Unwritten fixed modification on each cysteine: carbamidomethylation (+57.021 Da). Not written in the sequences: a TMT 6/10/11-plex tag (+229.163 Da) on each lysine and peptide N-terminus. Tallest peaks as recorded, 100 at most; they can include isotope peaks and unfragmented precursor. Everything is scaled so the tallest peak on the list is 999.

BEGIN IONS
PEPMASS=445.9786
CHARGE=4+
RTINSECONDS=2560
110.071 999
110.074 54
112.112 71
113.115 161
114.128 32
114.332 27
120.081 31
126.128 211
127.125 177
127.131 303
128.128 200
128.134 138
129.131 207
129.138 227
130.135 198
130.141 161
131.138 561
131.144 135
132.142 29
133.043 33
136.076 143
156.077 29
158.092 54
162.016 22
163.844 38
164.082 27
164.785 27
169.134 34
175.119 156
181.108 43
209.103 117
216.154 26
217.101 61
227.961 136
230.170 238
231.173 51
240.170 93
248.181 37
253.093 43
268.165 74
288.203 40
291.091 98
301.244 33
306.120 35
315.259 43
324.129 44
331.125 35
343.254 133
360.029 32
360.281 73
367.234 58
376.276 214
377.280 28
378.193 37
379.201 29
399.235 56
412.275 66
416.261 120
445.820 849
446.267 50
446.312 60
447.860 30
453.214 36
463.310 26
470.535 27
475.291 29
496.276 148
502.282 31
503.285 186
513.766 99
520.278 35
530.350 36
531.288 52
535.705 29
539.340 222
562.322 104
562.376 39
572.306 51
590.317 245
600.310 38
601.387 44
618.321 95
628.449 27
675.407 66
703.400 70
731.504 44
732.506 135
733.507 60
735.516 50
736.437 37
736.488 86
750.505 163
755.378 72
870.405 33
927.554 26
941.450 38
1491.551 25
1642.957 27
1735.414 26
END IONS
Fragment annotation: 110.071 imm(H), 126.128 tag reporter, 127.125 tag reporter, 127.131 tag reporter, 128.128 tag reporter, 128.134 tag reporter, 129.131 tag reporter, 129.138 tag reporter, 130.135 tag reporter, 130.141 tag reporter, 131.138 tag reporter, 131.144 tag reporter, 132.142 tag reporter iso1, 133.043 imm(C(cam)), 158.092 y1-NH3, 175.119 y1, 181.108 internal HA-CO, 209.103 internal HA, 230.170 tag ion, 231.173 tag ion iso1, 253.093 internal DH, 288.203 y2, 315.259 a1, 324.129 internal HAD, 331.125 internal SDQ, 343.254 b1, 378.193 y6^2, 399.235 y3-NH3, 416.261 y3, 475.291 a2, 503.285 b2, 513.766 b7^2, 531.288 y4, 562.322 a3, 572.306 b3-H2O, 590.317 b3, 600.310 y5-H2O, 618.321 y5, 675.407 a4, 703.400 b4, 755.378 y6, 870.405 y7, 941.450 y8
Peptide candidates: {"LCSIHADHSDQIR": 0.99}
Formula: C71[13C]4H122N23[15N]O24S
Theoretical neutral mass: 1779.8889 Da
Precursor mass error: -2.0 ppm
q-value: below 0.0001
Protein match: Spectrin alpha chain (alpha-Spec, P13395)
Position in protein: 324-336
Taxon: Drosophila melanogaster
Precursor neutral mass: 1779.885 Da
Order taken from the database: none

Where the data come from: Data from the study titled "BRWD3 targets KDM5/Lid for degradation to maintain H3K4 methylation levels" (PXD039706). organism=Drosophila melanogaster. Recorded for this sample: material: embryos; time: 18-24 h after egg laying; extract: anti-HA immunoprecipitation; mixed conditions: BRWD3-HA IP and Oregon-R control IP, 3 replicates each. Peptides were produced with trypsin as the protease. Note that the data were acquired on Orbitrap Fusion with HCD fragmentation.